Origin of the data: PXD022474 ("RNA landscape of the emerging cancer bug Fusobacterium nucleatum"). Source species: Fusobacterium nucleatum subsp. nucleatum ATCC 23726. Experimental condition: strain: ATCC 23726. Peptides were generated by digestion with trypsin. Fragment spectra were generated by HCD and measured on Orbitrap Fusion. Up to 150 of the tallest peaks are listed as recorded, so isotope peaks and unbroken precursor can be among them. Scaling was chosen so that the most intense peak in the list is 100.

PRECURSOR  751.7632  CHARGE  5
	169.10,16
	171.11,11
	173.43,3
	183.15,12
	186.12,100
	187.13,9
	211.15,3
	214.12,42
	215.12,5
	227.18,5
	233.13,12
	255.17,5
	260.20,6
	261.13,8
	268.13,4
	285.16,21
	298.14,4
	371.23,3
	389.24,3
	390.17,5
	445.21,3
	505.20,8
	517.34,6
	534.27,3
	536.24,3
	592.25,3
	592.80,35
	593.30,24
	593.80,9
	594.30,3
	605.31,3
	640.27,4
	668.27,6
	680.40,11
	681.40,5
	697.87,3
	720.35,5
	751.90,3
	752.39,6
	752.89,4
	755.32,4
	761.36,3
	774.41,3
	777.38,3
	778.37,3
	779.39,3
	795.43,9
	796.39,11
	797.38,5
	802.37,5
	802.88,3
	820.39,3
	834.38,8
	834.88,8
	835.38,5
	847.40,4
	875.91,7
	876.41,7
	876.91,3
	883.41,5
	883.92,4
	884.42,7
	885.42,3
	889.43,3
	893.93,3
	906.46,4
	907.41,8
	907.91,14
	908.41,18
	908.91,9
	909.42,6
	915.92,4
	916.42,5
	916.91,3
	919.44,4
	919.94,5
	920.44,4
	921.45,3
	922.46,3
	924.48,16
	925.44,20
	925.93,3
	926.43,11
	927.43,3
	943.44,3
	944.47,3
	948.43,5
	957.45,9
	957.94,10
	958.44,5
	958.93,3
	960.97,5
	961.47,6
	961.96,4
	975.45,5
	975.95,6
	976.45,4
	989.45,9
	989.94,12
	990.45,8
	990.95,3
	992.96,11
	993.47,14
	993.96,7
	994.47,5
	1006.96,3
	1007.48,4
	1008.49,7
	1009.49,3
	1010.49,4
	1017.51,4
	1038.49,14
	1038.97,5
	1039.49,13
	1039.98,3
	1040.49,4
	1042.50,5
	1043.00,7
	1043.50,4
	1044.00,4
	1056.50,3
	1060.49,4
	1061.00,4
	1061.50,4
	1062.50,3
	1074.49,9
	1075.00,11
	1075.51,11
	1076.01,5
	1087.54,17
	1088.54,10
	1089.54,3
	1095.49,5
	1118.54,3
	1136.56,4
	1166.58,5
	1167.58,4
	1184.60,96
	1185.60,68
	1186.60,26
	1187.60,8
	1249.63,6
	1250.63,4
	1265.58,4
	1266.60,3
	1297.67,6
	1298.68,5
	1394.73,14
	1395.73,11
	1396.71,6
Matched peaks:
internal VA 171.11
internal PL-CO 183.15
a2 186.12
a2 iso1 187.13
internal PL 211.15
b2 214.12
b2 iso1 215.12
internal YP-CO 233.13
y2 260.20
internal YP 261.13
b3-NH3 268.13
b3 285.16
internal PEA 298.14
y3-H2O 371.23
y3 389.24
internal PYE 390.17
internal PEAF 445.21
y4 517.34
internal PEAFM(+15.99) 592.25
y9(2+) 592.80
y9(2+) iso1 593.30
y9(2+) iso2 593.80
y9(2+) iso3 594.30
y5 680.40
y5 iso1 681.40
y11(2+) 697.87
y6 795.43
y7-H2O 906.46
y7 924.48
b17-H2O(2+) 943.44
y8 1087.54
y8 iso1 1088.54
y8 iso2 1089.54
y9-H2O 1166.58
y9 1184.60
y9 iso1 1185.60
y9 iso2 1186.60
y9 iso3 1187.60
y10 1297.67
y10 iso1 1298.68
y11 1394.73
y11 iso1 1395.73
Interpretation: NVAVFDTAFHQTM(+15.99)KPEAFM(+15.99)YPLPYEDYKELK
Assignment confidence: 0.90
Mass error: +1.6 ppm | Explained intensity: 51% | Source protein: Acetate kinase (ackA, Q8RED7) | Location: 144-174